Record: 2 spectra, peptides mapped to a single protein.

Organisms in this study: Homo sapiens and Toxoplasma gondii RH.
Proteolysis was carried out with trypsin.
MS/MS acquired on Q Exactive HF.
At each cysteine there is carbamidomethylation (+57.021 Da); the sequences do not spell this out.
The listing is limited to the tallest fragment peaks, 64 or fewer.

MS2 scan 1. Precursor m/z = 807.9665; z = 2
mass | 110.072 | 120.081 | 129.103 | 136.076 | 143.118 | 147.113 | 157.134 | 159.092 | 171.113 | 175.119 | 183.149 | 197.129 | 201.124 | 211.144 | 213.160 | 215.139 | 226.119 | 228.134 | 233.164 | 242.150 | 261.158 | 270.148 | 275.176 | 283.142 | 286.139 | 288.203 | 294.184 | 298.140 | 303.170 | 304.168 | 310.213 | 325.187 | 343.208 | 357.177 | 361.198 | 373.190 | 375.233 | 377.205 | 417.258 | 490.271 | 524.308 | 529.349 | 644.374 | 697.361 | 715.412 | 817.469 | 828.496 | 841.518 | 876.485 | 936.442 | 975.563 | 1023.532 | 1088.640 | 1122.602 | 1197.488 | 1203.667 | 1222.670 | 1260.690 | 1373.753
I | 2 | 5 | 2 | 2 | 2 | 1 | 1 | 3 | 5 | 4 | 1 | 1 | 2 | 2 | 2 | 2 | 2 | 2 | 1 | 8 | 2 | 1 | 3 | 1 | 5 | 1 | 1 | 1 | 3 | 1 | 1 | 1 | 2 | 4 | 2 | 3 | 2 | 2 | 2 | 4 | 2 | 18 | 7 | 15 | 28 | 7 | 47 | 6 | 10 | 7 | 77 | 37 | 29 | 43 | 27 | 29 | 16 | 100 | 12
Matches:
1. VAALGDLFIADAVLAR [0.99]
Fragment matches:
- 120.081: Imm-F
- 143.118: a2
- 171.113: b2
- 175.119: y1
- 213.160: VL internal
- 233.164: LF-CO internal
- 242.150: b3
- 261.158: LF internal
- 286.139: LGD internal
- 357.177: ALGD internal
- 529.349: y5
- 644.374: y6
- 715.412: y7
- 828.496: y8
- 975.563: y9
- 1088.640: y10
- 1203.667: y11
- 1260.690: y12

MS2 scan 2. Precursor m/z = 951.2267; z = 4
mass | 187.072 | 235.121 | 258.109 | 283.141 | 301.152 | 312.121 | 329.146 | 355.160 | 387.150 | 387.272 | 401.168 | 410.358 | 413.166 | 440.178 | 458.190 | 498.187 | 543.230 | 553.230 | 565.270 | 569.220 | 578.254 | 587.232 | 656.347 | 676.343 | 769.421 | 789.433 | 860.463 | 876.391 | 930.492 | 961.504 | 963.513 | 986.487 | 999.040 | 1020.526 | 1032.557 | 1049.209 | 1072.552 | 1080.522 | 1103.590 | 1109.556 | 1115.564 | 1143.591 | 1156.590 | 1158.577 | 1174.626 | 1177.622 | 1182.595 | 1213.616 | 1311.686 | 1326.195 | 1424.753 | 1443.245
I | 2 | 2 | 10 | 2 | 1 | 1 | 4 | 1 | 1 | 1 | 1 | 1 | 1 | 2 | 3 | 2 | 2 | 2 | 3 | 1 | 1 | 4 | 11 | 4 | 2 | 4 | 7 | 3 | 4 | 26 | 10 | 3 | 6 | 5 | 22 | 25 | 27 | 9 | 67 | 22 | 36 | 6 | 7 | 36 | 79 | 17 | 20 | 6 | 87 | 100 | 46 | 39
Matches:
1. ADAAEEASTAPHPEAASSLATSAQLLHAAATALCELVR [0.99]
Fragment matches:
- 187.072: b2
- 235.121: PH internal
- 258.109: b3
- 301.152: a4
- 329.146: b4
- 387.150: DAAE internal
- 387.272: y3
- 401.168: AAEE internal
- 440.178: b5-H2O
- 458.190: b5
- 569.220: b6-H2O
- 587.232: b6
- 656.347: y12++
- 676.343: y5
- 769.421: y14++
- 789.433: y6
- 860.463: y7
- 961.504: y8
- 1032.557: y9
- 1072.552: y32+++
- 1103.590: y10
- 1115.564: y33+++
- 1158.577: y34+++
- 1174.626: y11
- 1177.622: y23++
- 1311.686: y12
- 1326.195: y26++
- 1424.753: y13
- 1443.245: y28++

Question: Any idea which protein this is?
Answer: Nucleolar complex-associated protein 3 N-terminal domain-containing protein (BN1205_071560, B6KRY2, Toxoplasma gondii).